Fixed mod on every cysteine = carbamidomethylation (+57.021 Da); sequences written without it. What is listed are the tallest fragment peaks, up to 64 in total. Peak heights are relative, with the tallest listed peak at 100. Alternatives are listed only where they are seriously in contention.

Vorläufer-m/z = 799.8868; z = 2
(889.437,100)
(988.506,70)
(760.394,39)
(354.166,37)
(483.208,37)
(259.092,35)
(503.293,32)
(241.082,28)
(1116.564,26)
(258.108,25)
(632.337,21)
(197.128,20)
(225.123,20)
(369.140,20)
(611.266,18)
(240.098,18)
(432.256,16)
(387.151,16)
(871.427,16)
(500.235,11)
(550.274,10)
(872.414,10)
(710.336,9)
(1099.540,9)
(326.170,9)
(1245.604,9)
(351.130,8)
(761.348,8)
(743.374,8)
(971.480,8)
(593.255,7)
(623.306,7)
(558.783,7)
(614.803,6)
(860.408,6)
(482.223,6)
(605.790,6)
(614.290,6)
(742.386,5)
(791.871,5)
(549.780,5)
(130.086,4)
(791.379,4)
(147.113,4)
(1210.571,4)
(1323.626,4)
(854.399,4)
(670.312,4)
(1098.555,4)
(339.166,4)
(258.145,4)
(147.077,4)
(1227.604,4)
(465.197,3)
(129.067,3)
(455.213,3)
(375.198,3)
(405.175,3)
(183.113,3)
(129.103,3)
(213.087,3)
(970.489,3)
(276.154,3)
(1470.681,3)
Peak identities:
147.11: y1
276.15: y2
432.26: y3
503.29: y4
632.34: y5
760.39: y6
889.44: y7
988.51: y8
1116.56: y9
558.78: y9^2
1245.60: y10
623.31: y10^2
225.12: b2
354.17: b3
483.21: b4
611.27: b5
710.34: b6
1323.63: b11
129.10: y1-H2O
130.09: y1-NH3
258.15: y2-H2O
742.39: y6-H2O
743.37: y6-NH3
871.43: y7-H2O
872.41: y7-NH3
970.49: y8-H2O
971.48: y8-NH3
1098.56: y9-H2O
1099.54: y9-NH3
549.78: y9-H2O^2
550.27: y9-NH3^2
1227.60: y10-H2O
465.20: b4-H2O
593.26: b5-H2O
197.13: a2
326.17: a3
455.21: a4
791.38: parent-NH3^2
240.10: internal-EQ-H2O
241.08: internal-EE-H2O
258.11: internal-EQ
259.09: internal-EE
369.14: internal-EEQ-H2O
387.15: internal-EEQ
500.24: internal-LEEQ
Possible sequences:
* (-17.03)-QLEEQVEQEAREK, confident, 99%
Mods: cyclisation to pyroglutamate on the N-terminus; Chemical formula: C66H107N19O27; Theoretical neutral mass: 1597.7584 Da; Protein's organism: Homo sapiens; Neutral mass: 1597.759 Da; Order not fixed by the main ion series: Q1-L2

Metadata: The sample under study is from Homo sapiens. Conditions of this sample: clinical group: histologically normal; time: fetal; material: gut; extract: basic reversed-phase peptide fractionation; method: basic reversed-phase fractionation, LTQ Orbitrap Elite; fraction: 04. Peptide fragmentation: HCD.